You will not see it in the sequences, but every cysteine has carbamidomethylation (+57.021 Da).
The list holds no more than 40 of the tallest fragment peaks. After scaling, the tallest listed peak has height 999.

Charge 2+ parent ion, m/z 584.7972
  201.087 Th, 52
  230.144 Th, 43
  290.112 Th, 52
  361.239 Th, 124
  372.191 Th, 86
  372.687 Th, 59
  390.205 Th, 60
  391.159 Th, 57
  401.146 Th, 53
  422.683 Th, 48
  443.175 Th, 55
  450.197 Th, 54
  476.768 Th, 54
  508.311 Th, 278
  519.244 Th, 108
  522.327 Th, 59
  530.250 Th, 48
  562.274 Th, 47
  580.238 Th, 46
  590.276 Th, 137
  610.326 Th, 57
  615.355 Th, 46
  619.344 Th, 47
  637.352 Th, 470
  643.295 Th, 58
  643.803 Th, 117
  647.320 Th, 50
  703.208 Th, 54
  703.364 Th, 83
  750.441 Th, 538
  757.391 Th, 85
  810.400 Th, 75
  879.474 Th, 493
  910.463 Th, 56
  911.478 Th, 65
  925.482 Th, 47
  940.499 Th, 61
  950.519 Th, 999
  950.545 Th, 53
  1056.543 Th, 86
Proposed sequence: SMAELEFITK
Posterior probability: 99%
PTMs: none
Calculated monoisotopic mass: 1167.5846 Da
Precursor mass error: -4.0 ppm
Share of listed intensity explained: 64%
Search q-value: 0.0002
From protein: C-type mannose receptor 2 (MRC2, Q9UBG0)
Protein's organism: Homo sapiens
Precursor neutral mass: 1167.580 Da
Order not shown by the fragments: S1-M2, I8-K10
Matched peaks:
y3 361.239
y4 508.311
y5 637.352
y6 750.441
y7 879.474
y8 950.519
b3 290.112
y5-H2O 619.344
b4-H2O 401.146
internal AE 201.087
internal ELEF 519.244

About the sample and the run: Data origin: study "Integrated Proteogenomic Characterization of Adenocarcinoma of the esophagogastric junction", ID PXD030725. Material from Homo sapiens was analysed. Sample conditions: material: esophagogastric junction tissue. Protein cleavage by trypsin. Spectrometer: autoflex.